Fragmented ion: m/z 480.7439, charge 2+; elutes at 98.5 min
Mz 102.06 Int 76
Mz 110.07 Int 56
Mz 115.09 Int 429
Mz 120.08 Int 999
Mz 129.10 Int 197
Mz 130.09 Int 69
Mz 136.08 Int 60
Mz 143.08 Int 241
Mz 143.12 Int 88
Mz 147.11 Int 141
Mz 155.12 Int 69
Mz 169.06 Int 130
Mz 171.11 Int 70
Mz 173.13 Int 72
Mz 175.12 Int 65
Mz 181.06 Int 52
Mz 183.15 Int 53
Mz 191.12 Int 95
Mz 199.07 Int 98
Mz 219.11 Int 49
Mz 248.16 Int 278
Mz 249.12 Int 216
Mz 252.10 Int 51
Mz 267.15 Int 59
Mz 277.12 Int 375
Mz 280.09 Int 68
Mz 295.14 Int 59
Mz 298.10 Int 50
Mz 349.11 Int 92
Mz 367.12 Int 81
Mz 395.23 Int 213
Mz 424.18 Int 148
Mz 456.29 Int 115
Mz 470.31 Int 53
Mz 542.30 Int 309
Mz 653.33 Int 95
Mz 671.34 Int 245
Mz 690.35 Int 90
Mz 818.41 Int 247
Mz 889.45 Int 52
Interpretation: AAFEFFTK 99%
Modified residues: none | Elemental formula: C48H65N9O12 | Share of listed intensity explained: 76% | Bond coverage: 7 of 7 | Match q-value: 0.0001 | Protein: Xylose isomerase (DPMN_174954, A0A9D4E4B6) | Measured neutral mass: 959.473 Da
Ion assignments: imm(E) at 102.06; a2 at 115.09; imm(F) at 120.08; y1-H2O at 129.10; y1-NH3 at 130.09; b2 at 143.08; y1 at 147.11; internal AF-CO at 191.12; internal AF at 219.11; y2 at 248.16; internal FT at 249.12; internal FF-CO at 267.15; internal FE at 277.12; internal FF at 295.14; y3 at 395.23; internal FEF at 424.18; y4 at 542.30; y5-H2O at 653.33; y5 at 671.34; y6 at 818.41; y7 at 889.45

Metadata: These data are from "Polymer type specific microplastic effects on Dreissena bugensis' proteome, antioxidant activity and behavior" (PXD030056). The origin of the sample is Dreissena rostriformis bugensis. Recorded for this sample: material: digestive gland. Protease used: trypsin. Acquisition was done on Q Exactive HF-X.